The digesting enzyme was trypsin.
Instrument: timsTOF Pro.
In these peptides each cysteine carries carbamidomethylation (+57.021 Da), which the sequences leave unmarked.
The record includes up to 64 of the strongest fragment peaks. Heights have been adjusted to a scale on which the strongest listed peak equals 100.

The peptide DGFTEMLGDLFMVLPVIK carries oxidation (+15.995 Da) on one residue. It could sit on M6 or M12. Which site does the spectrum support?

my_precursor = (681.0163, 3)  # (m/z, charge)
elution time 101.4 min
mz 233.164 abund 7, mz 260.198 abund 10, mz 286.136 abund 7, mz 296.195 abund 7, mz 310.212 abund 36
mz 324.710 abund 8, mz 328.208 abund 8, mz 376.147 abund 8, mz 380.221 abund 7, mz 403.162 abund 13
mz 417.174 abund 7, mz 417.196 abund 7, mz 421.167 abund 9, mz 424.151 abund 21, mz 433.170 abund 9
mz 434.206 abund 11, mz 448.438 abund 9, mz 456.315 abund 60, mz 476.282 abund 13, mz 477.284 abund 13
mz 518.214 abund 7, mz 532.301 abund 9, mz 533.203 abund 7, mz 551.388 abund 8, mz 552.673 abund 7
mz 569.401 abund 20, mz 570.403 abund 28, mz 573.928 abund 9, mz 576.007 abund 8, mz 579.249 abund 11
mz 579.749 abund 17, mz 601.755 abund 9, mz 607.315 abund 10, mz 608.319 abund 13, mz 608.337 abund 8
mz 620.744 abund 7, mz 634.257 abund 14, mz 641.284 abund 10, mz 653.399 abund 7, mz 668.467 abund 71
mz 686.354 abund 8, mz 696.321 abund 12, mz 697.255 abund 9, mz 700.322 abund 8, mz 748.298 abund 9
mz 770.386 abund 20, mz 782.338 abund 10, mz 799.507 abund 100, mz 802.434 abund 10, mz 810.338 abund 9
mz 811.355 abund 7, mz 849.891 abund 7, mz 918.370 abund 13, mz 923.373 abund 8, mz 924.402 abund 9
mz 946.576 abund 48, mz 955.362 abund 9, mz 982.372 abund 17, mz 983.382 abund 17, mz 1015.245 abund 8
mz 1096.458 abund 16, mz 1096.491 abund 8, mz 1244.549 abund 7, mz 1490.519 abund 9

Looking at y7 at 799.507, y8 at 946.576 and b9 at 982.372, the match is with M6, not with M12. So it is M6: DGFTEM[+15.9949]LGDLFMVLPVIK.

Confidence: 99%
Assignments: 260.198 -> y2, 286.136 -> int(LGD), 310.212 -> int(VLP), 403.162 -> b4-H2O, 421.167 -> b4, 433.170 -> int(M[+15.9949]LGD), 456.315 -> y4, 569.401 -> y5, 668.467 -> y6, 697.255 -> b6, 782.338 -> a7, 799.507 -> y7, 802.434 -> y14-NH3(2+), 810.338 -> b7, 946.576 -> y8, 982.372 -> b9, 983.382 -> b9 isotope